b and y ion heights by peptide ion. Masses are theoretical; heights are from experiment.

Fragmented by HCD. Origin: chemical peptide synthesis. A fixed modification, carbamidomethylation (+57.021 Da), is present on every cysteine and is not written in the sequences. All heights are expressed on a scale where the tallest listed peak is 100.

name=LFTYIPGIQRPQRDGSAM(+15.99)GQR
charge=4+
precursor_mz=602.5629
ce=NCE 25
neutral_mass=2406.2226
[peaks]
175.12, 0.6% y1 / 261.16, 19.6% b2 / 360.20, 0.8% y3 / 362.21, 4.9% b3 / 525.27, 1.7% b4 /
558.28, 0.5% y15³⁺ / 590.63, 48.1% y16³⁺ / 609.79, 0.5% y11²⁺ / 628.33, 15.3% y17³⁺ / 638.35, 0.7% b5 /
682.68, 26.4% y18³⁺ / 683.35, 19.2% b18³⁺ / 702.36, 0.7% b19³⁺ / 716.36, 100.0% y19³⁺ / 722.33, 0.6% y7 /
745.04, 0.4% b20³⁺ / 765.39, 11.6% y20³⁺ / 885.44, 0.9% y16²⁺

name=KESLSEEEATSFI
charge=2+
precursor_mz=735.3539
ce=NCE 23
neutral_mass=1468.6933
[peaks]
132.10, 16.3% y1 / 258.14, 3.0% b2 / 279.17, 100.0% y2 / 345.18, 2.2% b3 / 366.20, 20.8% y3 /
458.26, 11.6% b4 / 466.71, 6.5% b8²⁺ / 467.25, 11.0% y4 / 502.23, 17.6% b9²⁺ / 538.29, 6.7% y5 /
545.29, 6.6% b5 / 552.76, 14.1% b10²⁺ / 596.27, 14.4% b11²⁺ / 667.33, 4.5% y6 / 669.81, 9.7% b12²⁺ /
674.34, 12.0% b6 / 796.37, 2.4% y7 / 803.38, 11.2% b7 / 925.41, 1.3% y8 / 932.42, 19.2% b8 /
1003.46, 26.9% b9 / 1012.45, 2.4% y9 / 1104.51, 36.1% b10 / 1191.54, 54.1% b11 / 1338.61, 12.5% b12

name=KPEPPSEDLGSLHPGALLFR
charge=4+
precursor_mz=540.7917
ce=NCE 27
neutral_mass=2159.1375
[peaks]
175.12, 4.0% y1 / 226.15, 4.6% b2 / 318.67, 2.7% b6²⁺ / 355.20, 10.1% b3 / 387.24, 7.7% y7²⁺ /
427.59, 6.4% y12³⁺ / 435.27, 1.9% y3 / 440.71, 14.4% b8²⁺ / 452.25, 11.3% b4 / 455.77, 8.5% y8²⁺ /
497.25, 8.0% b9²⁺ / 512.31, 3.0% y9²⁺ / 555.82, 10.8% y10²⁺ / 584.34, 100.0% y11²⁺ / 602.66, 5.6% y17³⁺ /
636.34, 9.4% b6 / 640.88, 20.5% y12²⁺ / 676.41, 2.1% y6 / 698.39, 24.3% y13²⁺ / 762.91, 7.0% y14²⁺ /
765.38, 8.4% b7 / 773.47, 29.6% y7 / 806.43, 2.6% y15²⁺ / 806.90, 2.4% b16²⁺ / 880.40, 34.6% b8